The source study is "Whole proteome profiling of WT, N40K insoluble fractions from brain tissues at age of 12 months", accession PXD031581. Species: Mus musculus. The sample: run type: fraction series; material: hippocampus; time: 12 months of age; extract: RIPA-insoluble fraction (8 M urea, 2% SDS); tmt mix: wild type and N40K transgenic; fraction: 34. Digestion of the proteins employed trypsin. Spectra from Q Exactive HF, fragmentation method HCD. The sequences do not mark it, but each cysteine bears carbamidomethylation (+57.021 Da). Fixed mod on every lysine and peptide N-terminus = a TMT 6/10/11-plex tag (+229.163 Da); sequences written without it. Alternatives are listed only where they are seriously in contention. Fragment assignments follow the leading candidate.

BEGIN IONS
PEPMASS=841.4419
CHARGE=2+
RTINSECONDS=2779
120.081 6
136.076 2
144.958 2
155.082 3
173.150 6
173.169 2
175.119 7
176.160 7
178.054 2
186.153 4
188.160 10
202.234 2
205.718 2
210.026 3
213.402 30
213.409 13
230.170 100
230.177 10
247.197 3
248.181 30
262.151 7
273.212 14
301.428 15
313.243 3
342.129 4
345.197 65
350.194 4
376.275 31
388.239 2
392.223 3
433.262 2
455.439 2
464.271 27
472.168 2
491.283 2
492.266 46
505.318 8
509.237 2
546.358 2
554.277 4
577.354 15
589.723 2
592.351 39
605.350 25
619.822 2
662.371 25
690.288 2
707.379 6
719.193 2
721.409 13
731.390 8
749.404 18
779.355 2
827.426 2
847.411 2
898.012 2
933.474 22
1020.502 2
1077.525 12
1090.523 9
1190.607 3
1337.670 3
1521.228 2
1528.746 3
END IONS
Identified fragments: y(1)+ at 376.275; y(2)+ at 505.318; y(3)+ at 592.351; y(4)+ at 707.379; y(6)+ at 933.474; y(7)+ at 1020.502; y(8)+ at 1077.525; y(9)+ at 1190.607; y(10)+ at 1337.670; b(1)+ at 345.197; b(2)+ at 492.266; b(3)+ at 605.350; b(4)+ at 662.371; b(5)+ at 749.404; b(8)+ at 1090.523; b(5)-H2O+ at 731.390; a(2)+ at 464.271; a(3)+ at 577.354; a(5)+ at 721.409; internal PED at 342.129; immonium F at 120.081; intact tag at 230.170
Top candidate: DFLGSPEDSEK - 0.99
Calculated mass: 1680.8612 Da
Precursor error: +4.8 ppm
Explained intensity: 68%
Protein match: Lethal(2) giant larvae protein homolog 1 (Llgl1, A0A0R4J0S4)
Protein positions: 1033-1043
Taxon: Mus musculus
Stretches of unproven order: P6-E7